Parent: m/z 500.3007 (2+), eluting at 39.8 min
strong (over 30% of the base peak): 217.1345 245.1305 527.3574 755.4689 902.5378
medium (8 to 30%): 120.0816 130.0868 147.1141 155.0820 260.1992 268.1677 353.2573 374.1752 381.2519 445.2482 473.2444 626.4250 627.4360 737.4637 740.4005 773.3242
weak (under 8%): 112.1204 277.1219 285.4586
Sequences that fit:
  PFEVPGLIK [0.65]
  PFEVPGLLK [0.35]
What each peak is under the best match: 120.08: imm F; 130.09: y1-17; 147.11: y1; 155.08: int. PG; 217.13: a2; 245.13: b2; 260.20: y2; 268.17: int. PGL; 277.12: int. FE; 374.18: b3; 381.25: int. PGLI; 445.25: a4; 473.24: b4; 527.36: y5; 626.43: y6; 737.46: y7-18; 740.40: b7; 755.47: y7; 902.54: y8

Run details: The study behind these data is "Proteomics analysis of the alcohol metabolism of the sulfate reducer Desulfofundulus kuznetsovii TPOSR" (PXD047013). The sample analysed here came from Desulfofundulus sp. TPOSR. Sample details: strain: TPOSR (DSM 110707); genome: GCF_011393055.1; material: cells; treatment: methanol (20 mM) as electron donor; time: mid-exponential phase. The proteins underwent trypsin digestion. Mass spectrometer Orbitrap Exploris 480, fragmentation HCD.